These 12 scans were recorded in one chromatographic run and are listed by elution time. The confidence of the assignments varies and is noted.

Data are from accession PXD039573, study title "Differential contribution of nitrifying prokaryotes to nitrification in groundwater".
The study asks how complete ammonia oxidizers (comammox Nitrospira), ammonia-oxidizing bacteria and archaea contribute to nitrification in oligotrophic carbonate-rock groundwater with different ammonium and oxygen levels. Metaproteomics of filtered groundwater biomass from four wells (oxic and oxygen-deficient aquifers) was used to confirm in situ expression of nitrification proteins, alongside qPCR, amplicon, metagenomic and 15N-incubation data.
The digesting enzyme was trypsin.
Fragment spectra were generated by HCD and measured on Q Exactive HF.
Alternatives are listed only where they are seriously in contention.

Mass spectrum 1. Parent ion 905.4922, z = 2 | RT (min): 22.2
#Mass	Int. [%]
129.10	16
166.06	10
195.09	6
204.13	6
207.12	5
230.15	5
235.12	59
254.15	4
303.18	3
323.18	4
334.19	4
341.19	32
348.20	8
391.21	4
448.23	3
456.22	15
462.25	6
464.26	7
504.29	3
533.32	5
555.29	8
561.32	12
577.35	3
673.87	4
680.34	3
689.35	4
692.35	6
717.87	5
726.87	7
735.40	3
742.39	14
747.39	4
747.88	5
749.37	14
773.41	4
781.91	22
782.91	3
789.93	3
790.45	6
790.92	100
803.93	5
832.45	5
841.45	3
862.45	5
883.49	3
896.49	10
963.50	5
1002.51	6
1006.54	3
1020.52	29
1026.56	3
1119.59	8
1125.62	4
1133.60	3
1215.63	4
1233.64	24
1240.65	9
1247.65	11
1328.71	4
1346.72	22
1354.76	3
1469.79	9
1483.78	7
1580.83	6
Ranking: no confident match

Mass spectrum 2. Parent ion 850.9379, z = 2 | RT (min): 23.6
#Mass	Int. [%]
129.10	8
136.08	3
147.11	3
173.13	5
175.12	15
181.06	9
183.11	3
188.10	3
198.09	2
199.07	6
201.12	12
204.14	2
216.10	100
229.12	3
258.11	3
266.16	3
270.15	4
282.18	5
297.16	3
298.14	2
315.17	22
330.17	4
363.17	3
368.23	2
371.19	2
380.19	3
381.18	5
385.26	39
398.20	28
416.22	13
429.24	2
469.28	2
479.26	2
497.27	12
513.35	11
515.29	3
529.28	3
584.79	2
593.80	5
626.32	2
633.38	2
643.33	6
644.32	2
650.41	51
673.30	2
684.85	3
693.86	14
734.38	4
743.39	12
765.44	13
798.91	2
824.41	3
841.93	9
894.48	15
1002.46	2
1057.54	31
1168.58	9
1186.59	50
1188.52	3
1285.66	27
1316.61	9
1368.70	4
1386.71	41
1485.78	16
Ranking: {"SQVTVEYEDHKPVR[Methyl]": "25%"}
Peak annotations:
216.10,b2
650.41,y5
1186.59,y9
1386.71,y11
385.26,y3
1057.54,y8
398.20,b4-H2O
1285.66,y10
315.17,b3
1485.78,y12
894.48,y7
693.86,y11^2
416.22,b4
765.44,y6
743.39,y12^2
201.12,int. VT
497.27,b5-H2O
513.35,y4
1168.58,y9-H2O
841.93,precursor-H2O^2
1316.61,b11
199.07,b2-NH3
643.33,y10^2
173.13,int. VT-CO
593.80,y9^2
330.17,int. TVE
734.38,y12-H2O^2
1368.70,y11-H2O
183.11,int. VT-H2O
297.16,b3-H2O
266.16,int. HK
529.28,y8^2
136.08,Imm-Y
188.10,a2
229.12,int. VE
1188.52,b10
684.85,y11-H2O^2
515.29,b5
298.14,b3-NH3
644.32,b6
798.91,y13-NH3^2
626.32,b6-H2O
368.23,y3-NH3
198.09,b2-H2O
429.24,int. VTVE
584.79,y9-H2O^2
633.38,y5-NH3

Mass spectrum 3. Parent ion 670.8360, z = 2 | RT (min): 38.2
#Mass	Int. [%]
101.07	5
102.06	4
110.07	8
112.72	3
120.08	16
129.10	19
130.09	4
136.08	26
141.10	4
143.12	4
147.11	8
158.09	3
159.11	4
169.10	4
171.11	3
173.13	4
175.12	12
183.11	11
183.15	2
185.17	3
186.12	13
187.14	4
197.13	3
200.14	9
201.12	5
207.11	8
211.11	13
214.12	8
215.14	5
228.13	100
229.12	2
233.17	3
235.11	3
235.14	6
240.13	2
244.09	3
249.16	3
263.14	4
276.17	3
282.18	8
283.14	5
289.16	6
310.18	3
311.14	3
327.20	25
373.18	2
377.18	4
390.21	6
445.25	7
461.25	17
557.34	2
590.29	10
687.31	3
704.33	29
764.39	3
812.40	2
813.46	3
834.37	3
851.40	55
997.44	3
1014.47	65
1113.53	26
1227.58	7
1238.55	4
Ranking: no peptide assigned

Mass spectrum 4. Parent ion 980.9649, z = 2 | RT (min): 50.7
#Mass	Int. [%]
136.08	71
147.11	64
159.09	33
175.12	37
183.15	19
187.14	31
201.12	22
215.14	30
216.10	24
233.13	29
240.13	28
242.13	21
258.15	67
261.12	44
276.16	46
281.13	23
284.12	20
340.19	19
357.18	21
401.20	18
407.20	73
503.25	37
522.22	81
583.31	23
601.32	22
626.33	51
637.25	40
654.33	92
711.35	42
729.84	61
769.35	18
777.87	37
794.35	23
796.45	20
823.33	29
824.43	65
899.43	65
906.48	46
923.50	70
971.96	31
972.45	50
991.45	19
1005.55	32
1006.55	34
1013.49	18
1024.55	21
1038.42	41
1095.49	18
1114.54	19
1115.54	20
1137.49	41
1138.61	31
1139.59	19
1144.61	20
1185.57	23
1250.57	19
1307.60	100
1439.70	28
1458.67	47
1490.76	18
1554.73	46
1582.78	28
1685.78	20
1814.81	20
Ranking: unidentified

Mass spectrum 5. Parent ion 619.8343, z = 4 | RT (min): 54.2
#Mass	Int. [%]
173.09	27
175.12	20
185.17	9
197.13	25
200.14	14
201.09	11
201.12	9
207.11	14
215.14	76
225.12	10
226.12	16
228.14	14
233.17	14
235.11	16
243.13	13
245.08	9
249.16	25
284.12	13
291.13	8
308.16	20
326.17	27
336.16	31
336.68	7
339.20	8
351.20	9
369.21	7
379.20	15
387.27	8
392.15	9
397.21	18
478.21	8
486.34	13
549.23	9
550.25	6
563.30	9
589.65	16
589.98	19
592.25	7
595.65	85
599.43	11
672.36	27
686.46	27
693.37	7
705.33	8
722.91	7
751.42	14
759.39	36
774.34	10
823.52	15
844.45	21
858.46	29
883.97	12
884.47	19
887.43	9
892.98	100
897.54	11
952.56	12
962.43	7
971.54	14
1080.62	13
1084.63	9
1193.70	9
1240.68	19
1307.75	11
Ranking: {"EITAYIPGEGHNLQEHSIVLVR via the M+1 peak": "99%"}
Chemical formula: C110H175N31O34
Matched intensity: 62%
Bond coverage: 15 of 21
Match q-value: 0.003
Peak annotations:
892.98,y16^2
595.65,y16^3
215.14,a2
336.16,int. TAY
326.17,b3-H2O
173.09,int. TA
686.46,y6
844.45,y15^2
175.12,y1
884.47,y16-NH3^2
397.21,b4-H2O
235.11,int. AY
823.52,y7
200.14,int. NL-CO
228.14,int. NL
751.42,y13^2
207.11,int. AY-CO
1080.62,y9
486.34,y4
243.13,b2
284.12,int. PGE
883.97,y16-H2O^2
952.56,y8
599.43,y5
1307.75,y11
225.12,b2-H2O
1193.70,y10
201.12,int. SI
563.30,y15^3
478.21,int. PGEGH
387.27,y3
592.25,int. PGEGHN
722.91,y12^2

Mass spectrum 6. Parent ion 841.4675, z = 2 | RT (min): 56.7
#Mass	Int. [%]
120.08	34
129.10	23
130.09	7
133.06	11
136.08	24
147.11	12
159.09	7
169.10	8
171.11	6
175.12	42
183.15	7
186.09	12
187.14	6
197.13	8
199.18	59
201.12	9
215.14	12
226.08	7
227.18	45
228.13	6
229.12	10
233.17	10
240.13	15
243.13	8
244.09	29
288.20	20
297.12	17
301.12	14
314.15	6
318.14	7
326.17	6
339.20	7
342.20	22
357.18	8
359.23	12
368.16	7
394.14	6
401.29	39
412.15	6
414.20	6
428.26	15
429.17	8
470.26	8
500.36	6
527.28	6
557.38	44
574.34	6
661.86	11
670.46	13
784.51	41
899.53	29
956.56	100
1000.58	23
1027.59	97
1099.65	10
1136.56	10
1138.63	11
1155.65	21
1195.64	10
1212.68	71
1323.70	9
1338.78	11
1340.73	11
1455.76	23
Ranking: no confident match

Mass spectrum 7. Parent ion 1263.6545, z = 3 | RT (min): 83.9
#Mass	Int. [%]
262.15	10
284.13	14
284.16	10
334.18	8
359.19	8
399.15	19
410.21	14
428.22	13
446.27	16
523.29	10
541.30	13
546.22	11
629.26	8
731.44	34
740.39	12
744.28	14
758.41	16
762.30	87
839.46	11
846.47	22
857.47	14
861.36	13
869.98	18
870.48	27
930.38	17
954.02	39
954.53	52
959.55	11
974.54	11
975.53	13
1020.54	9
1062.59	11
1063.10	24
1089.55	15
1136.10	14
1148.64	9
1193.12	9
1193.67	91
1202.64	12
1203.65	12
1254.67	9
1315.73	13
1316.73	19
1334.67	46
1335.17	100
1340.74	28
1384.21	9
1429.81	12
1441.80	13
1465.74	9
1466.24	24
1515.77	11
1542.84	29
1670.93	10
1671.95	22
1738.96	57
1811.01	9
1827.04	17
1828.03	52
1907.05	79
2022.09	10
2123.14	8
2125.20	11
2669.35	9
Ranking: {"GSITSLQAVYVPADDFTDPAPVTTFPHLDATIALSR via the M+2 peak": "99%"}
Chemical formula: C171H264N42O55
Matched intensity: 65%
Bond coverage: 19 of 35
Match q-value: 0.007
Peak annotations:
1335.17,y25^2 13C
1193.67,y11
1907.05,y18
1738.96,y16
954.53,y18^2 13C
1334.67,y25^2
954.02,y18^2
731.44,y7
1542.84,y14
1340.74,y12
870.48,y16^2 13C
1466.24,y27^2 13C
846.47,y8
399.15,int. PADD
869.98,y16^2
758.41,b8
446.27,y4
284.13,int. PAD
857.47,b9
428.22,b5-H2O
541.30,b6-H2O
1441.80,y13
740.39,b8-H2O
959.55,y9
839.46,b9-H2O
546.22,int. PADDF
2022.09,y19
262.15,y2
1020.54,b10
1384.21,y26^2
1193.12,y22^2
1465.74,y27^2
334.18,int. AVY
2123.14,y20
359.19,b4

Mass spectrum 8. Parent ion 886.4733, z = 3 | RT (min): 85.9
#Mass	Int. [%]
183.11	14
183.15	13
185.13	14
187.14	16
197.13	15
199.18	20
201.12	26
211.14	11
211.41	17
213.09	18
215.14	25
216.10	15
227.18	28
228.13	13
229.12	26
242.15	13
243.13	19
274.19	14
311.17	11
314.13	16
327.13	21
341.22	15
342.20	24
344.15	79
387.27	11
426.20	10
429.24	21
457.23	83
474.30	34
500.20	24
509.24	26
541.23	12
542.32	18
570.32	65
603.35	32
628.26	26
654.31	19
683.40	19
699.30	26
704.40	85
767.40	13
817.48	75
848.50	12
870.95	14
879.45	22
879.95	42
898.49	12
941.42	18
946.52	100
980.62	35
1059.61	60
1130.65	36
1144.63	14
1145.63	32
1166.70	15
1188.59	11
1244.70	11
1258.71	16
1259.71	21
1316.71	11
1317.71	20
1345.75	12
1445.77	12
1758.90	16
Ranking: {"IDDLLISQPDTGEQALEITESLVR via the M+2 peak": "98%"}
Chemical formula: C114H191N29O43
Matched intensity: 72%
Bond coverage: 16 of 23
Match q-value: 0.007
Peak annotations:
946.52,y8
704.40,y6
457.23,b4
344.15,b3
817.48,y7
570.32,b5
1059.61,y9
879.95,y16^2 13C
1130.65,y10
474.30,y4
603.35,y5
227.18,int. LL
229.12,b2
628.26,int. PDTGEQ
201.12,a2
215.14,int. IT
342.20,int. DLL
500.20,int. PDTGE
879.45,y16^2
429.24,a4
1259.71,y11 13C
199.18,int. LL-CO
243.13,int. LE
683.40,b6
542.32,a5
213.09,int. PD
1258.71,y11
314.13,int. PDT
187.14,int. IT-CO
197.13,int. IT-H2O
216.10,int. SQ
274.19,y2
870.95,y16-NH3^2
185.13,int. AL
898.49,b8
387.27,y3

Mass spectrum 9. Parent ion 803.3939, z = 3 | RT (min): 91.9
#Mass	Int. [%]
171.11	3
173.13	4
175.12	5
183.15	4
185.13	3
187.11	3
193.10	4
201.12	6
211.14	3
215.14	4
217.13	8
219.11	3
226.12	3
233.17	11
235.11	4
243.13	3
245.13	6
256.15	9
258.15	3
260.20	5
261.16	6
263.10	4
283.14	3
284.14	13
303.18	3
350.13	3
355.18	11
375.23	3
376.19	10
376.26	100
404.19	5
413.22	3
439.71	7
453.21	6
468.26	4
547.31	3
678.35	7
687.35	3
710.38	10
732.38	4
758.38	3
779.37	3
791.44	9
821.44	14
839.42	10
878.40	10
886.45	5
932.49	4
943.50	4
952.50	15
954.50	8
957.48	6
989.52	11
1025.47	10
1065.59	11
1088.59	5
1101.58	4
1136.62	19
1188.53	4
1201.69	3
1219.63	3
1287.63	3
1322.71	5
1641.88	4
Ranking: {"HDSLPEQAFYM[Oxidation]VGGIEEVIEK via the M+1 peak": "55%"}
Peak annotations:
1025.47,b9
878.40,b8
439.71,b8^2
453.21,b4
404.19,b7^2
1188.53,b10
258.15,y2-H2O
1219.63,y11

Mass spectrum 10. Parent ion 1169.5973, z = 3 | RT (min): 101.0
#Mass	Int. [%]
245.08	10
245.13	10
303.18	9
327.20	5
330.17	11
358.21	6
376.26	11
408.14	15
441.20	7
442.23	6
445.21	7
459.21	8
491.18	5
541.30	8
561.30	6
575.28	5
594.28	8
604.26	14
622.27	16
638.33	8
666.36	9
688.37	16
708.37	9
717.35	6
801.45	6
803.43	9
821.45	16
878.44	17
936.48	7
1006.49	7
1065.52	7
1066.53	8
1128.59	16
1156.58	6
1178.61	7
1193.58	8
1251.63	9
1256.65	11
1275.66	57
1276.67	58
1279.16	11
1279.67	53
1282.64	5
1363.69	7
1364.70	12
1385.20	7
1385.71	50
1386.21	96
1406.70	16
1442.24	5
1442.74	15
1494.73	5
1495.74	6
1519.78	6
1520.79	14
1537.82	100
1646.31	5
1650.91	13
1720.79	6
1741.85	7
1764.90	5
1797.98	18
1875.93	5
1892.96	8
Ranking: {"TLDEYIPDPVRPTDQPFLMPIEDIFSIEGR via the M+3 peak": "50%", "TLDEYIPDPVRPTDQ[Deamidated]PFLMPIEDIFSIEGR via the M+2 peak": "40%"}
The 1 Da shift has two readings: isotope or deamidation.
Peak annotations, taking the likeliest candidate:
1386.21,y24^2 13C2
1276.67,y11 13C
1275.66,y11
1279.67,y22^2 13C
1385.71,y24^2 13C
821.45,y7
1406.70,y12
622.27,b5
408.14,int. DEY
604.26,b5-H2O
1520.79,y13 13C
330.17,b3
1279.16,y22^2
666.36,int. PVRPTD
708.37,y6
638.33,y11^2
1066.53,y9 13C
594.28,a5
459.21,b4
1385.20,y24^2
936.48,y8
441.20,b4-H2O
1065.52,y9
1178.61,y10
717.35,b6-H2O
358.21,int. PFL
1519.78,y13
561.30,y5
1282.64,b11-NH3

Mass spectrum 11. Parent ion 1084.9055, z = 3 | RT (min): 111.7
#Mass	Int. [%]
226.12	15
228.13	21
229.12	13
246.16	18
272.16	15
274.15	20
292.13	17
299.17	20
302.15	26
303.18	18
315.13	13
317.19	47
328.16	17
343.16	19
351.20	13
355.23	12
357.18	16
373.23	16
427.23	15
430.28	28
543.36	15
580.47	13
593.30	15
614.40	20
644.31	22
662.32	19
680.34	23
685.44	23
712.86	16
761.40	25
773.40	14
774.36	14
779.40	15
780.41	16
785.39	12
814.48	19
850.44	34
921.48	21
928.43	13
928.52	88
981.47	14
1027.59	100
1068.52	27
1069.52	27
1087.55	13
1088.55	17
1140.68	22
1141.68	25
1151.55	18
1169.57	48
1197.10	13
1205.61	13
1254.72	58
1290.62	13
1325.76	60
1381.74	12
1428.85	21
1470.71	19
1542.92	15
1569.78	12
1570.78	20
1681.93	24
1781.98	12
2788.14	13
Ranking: {"DINLHSVAAM[Oxidation]TPGFVGADLANLVNEAALLAAR via the M+2 peak": "99%"}
Chemical formula: C142H232N40O45S
Matched intensity: 72%
Bond coverage: 24 of 31
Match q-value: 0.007
Peak annotations:
1027.59,y10
928.52,y9
1325.76,y13
1254.72,y12
1169.57,b11
317.19,y3
850.44,b8
430.28,y4
1069.52,b10 13C
1068.52,b10
302.15,int. PGF
761.40,b7-H2O
1141.68,y11 13C
1681.93,y17
680.34,b6
685.44,y7
1140.68,y11
228.13,int. IN
921.48,b9
1570.78,b15 13C
299.17,int. LAN
614.40,y6
1470.71,b14
662.32,b13^2
343.16,b3
814.48,y8
1151.55,b11-H2O
246.16,y2
357.18,int. GADL
780.41,b7 13C
779.40,b7
593.30,b5
543.36,y5
229.12,b2
315.13,int. NEA
785.39,b15^2
1569.78,b15

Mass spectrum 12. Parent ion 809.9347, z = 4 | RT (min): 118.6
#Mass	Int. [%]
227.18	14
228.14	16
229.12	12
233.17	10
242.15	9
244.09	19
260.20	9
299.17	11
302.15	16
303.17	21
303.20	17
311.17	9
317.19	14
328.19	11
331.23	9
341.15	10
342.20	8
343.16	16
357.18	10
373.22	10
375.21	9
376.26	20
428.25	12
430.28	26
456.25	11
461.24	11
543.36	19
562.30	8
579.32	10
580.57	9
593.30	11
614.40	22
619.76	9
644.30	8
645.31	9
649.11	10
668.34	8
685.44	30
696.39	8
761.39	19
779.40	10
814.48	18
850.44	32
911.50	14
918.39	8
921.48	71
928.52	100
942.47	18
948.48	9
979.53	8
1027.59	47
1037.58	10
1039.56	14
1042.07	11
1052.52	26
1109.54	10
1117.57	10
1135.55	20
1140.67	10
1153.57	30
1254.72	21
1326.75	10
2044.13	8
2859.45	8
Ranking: {"DINLHSVAAMTPGFVGADLANLVNEAALLAAR via the M+2 peak": "98%"}
Chemical formula: C142H232N40O44S
Matched intensity: 68%
Bond coverage: 19 of 31
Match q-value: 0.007
Peak annotations:
928.52,y9
921.48,b9
1027.59,y10
850.44,b8
685.44,y7
1153.57,b11
430.28,y4
1052.52,b10
614.40,y6
1254.72,y12
1135.55,b11-H2O
543.36,y5
761.39,b7-H2O
244.09,int. NE
814.48,y8
302.15,int. PGF
228.14,int. IN
343.16,b3
911.50,y9-NH3
227.18,int. LL
317.19,y3
229.12,b2
428.25,a4
461.24,b9^2
456.25,b4
299.17,int. LAN
593.30,b5
779.40,b7
1140.67,y11
357.18,int. GADL
242.15,int. VAA
375.21,int. FVGA